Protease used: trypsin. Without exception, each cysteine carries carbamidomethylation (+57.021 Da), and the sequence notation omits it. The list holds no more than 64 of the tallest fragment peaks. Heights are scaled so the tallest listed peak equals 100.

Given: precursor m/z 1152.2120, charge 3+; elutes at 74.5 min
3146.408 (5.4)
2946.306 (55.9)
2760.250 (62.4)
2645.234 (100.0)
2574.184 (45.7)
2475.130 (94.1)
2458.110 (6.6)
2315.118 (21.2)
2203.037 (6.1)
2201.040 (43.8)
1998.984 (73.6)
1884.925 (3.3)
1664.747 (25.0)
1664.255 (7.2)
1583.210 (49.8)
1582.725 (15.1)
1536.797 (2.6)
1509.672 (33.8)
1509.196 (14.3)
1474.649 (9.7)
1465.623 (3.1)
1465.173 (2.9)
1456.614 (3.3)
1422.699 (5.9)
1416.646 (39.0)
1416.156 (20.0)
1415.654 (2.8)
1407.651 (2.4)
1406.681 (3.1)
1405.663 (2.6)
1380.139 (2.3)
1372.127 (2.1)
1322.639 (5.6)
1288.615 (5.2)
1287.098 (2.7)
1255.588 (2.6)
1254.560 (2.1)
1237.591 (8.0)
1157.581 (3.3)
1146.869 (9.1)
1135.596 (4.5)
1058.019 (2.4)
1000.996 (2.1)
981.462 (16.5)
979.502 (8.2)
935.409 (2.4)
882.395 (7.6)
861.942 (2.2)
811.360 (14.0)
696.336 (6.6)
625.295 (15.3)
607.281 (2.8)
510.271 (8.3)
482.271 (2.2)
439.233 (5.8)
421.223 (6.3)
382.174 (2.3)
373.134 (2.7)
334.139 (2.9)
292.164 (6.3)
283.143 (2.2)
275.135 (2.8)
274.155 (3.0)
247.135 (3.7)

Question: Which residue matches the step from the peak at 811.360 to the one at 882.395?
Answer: Difference 71.035, in line with alanine (A) (residue mass 71.037).

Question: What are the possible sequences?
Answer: {"KYFADADAVCISDNYWLGTERPCLTYGLR": "98%"}

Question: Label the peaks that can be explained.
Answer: {"y16+": 1998.984, "y18+": 2201.040, "b9+": 981.462, "b5+": 625.295, "b7+": 811.360, "b4+": 510.271, "y8+": 979.502, "y20++": 1237.591, "b8+": 882.395, "b21-H2O+": 2458.110, "b6+": 696.336, "b2+": 292.164, "b3-H2O+": 421.223, "y12+": 1422.699, "b3+": 439.233, "y22++": 1322.639, "y27-NH3+": 3146.408, "y9+": 1135.596, "y15+": 1884.925, "b13+": 1456.614, "y19++": 1157.581, "y24-H2O++": 1406.681, "b2-H2O+": 274.155, "internal-FAD": 334.139, "b25-H2O++": 1465.173, "b5-H2O+": 607.281, "y24++": 1415.654, "b2-NH3+": 275.135, "internal-ADAD": 373.134, "b22++": 1287.098, "y12-NH3+": 1405.663, "y23++": 1380.139, "internal-YFA": 382.174, "a4+": 482.271, "b11+": 1254.560}

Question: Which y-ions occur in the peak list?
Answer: y8, y9, y12, y15, y16, y18, y19, y20, y22, y23 and y24.